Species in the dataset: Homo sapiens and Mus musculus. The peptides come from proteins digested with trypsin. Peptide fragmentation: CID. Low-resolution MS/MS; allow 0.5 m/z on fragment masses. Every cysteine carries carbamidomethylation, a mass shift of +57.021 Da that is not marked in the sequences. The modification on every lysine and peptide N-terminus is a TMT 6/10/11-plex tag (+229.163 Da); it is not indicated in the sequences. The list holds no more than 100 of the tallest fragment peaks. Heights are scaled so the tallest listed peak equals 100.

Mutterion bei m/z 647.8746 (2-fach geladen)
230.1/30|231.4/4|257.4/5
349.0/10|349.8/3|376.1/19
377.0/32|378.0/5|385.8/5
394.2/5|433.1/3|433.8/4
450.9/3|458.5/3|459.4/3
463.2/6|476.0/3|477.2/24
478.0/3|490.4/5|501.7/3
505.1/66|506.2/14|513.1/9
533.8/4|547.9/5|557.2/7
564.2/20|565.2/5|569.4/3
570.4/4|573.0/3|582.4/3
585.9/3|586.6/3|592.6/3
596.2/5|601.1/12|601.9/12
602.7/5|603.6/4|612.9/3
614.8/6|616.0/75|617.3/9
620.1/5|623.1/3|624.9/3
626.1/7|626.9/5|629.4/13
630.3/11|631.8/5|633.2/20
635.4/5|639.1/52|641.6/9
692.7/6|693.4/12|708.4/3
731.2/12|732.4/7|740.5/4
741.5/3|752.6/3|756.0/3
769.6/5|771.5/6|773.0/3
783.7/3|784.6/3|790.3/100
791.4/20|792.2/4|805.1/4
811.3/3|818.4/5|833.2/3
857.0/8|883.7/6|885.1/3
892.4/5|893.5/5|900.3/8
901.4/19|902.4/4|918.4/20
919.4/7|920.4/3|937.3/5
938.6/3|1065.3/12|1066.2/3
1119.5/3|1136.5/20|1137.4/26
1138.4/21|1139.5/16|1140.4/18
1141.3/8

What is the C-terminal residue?
That is lysine (K).

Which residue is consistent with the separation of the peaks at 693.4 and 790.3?
Taking the difference yields 96.9, in agreement with proline (P), residue mass 97.1.

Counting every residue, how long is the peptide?
The peptide has 7 residues.

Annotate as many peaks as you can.
376.1 (y1) | 564.2 (y3) | 693.4 (y4) | 790.3 (y5) | 918.4 (y6) | 377.0 (b1) | 505.1 (b2) | 731.2 (b4) | 818.4 (b5) | 900.3 (y6-H2O) | 349.0 (a1) | 477.2 (y2 or a2) | 901.4 (b6-H2O or y6-NH3) | 639.1 (prec-H2O²⁺) | 378.0 (b1 13C) | 506.2 (b2 13C) | 565.2 (y3 13C) | 791.4 (y5 13C)

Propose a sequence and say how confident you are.
FQPESTK
Match probability: 0.99